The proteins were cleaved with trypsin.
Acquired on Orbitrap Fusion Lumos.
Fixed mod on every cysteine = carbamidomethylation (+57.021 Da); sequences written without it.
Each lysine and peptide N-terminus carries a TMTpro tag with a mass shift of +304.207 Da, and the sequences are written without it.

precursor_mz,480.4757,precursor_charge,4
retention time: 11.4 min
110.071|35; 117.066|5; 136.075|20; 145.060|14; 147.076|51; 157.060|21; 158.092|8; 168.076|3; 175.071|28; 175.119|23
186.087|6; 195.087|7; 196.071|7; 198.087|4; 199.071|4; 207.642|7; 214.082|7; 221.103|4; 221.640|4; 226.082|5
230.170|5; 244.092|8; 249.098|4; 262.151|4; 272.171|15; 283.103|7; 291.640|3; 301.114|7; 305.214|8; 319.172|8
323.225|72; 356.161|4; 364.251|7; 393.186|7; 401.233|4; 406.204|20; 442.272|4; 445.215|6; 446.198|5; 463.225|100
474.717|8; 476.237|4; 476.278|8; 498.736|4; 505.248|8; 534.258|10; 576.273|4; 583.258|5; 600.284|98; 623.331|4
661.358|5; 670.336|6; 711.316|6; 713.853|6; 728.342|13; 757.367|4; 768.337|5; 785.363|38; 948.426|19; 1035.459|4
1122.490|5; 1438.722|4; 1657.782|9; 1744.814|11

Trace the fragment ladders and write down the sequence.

The neutral mass of the precursor (m/z 480.4757, 4+) is 1917.874 Da.

Start at 19.018 (water plus a proton) and follow the y series from the C-terminus:
y1 175.119: +156.101 = R
y2 262.151: +87.032 = S
y3 319.172: +57.021 = G
y4 406.204: +87.032 = S
y5 463.225: +57.021 = G
y6 600.284: +137.059 = H
y7 728.342: +128.058 = Q
y8 785.363: +57.021 = G
y9 948.426: +163.063 = Y
y10 1035.459: +87.033 = S
y11 1122.490: +87.031 = S
From the last y ion to the whole peptide (MH+): 796.39 = a gap, not read here

From these steps alone: [gap 796.39]SSYGQHGSGSR.

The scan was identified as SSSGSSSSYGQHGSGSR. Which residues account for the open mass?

- [TMTpro]-SSSGSS: calculated 796.389, observed 796.39
Peptide mass: 1917.874 Da (calculated).

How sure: 0.99
Fragment assignments: 175.12 y(1); 262.15 y(2); 319.17 y(3); 406.20 y(4); 463.23 y(5); 600.28 y(6); 728.34 y(7); 785.36 y(8); 393.19 y(8)²⁺; 948.43 y(9); 474.72 y(9)²⁺; 1035.46 y(10); 1122.49 y(11); 623.33 b(4); 158.09 y(1)-NH3; 445.22 y(5)-H2O; 446.20 y(5)-NH3; 583.26 y(6)-NH3; 291.64 y(6)-H2O²⁺; 711.32 y(7)-NH3; 356.16 y(7)-NH3²⁺; 768.34 y(8)-NH3; 364.25 a(1); 117.07 internal SG-CO; 145.06 internal SG; 147.08 internal SS-CO; 157.06 internal SS-H2O; 175.07 internal SS; 186.09 internal GQ; 195.09 internal HG; 110.07 imm H; 136.08 imm Y; 305.21 whole tag